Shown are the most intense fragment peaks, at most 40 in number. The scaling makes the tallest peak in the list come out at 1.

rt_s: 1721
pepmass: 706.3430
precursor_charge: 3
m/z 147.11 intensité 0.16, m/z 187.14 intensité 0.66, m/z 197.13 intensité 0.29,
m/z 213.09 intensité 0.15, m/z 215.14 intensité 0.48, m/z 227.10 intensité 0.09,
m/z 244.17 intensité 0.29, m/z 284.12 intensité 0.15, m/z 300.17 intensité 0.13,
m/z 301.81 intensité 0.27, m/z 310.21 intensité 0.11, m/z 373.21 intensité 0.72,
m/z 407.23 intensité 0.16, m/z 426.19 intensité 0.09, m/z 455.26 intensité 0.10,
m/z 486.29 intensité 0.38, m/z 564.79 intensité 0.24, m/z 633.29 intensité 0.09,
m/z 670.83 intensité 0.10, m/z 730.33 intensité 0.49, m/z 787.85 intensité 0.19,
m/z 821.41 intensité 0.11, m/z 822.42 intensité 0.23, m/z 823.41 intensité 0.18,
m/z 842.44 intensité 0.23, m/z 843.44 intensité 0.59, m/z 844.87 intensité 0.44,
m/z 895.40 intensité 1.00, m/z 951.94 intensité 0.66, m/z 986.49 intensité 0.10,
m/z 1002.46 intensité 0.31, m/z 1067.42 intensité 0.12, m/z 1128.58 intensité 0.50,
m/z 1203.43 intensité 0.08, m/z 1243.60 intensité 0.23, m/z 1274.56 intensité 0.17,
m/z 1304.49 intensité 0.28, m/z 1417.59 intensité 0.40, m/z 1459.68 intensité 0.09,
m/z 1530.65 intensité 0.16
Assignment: ITITNDGQGEEDRSDLPEK
Confidence: 0.90
Mods: none | Elemental formula: C86H141N25O37 | Calculated mass: 2115.9920 Da | Share of listed intensity explained: 54% | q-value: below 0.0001 | Organism: Sordaria macrospora | Stretches of unproven order: G7-D15, P17-E18
Identified fragments:
147.11,y1
373.21,y3
486.29,y4
1459.68,y13
730.33,y13^2
787.85,y14^2
844.87,y15^2
895.40,y16^2
951.94,y17^2
1002.46,y18^2
215.14,b2
197.13,b2-H2O
310.21,b3-H2O
187.14,a2
227.10,internal-PE

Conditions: Sample: Sordaria macrospora. The enzyme used for digestion was trypsin.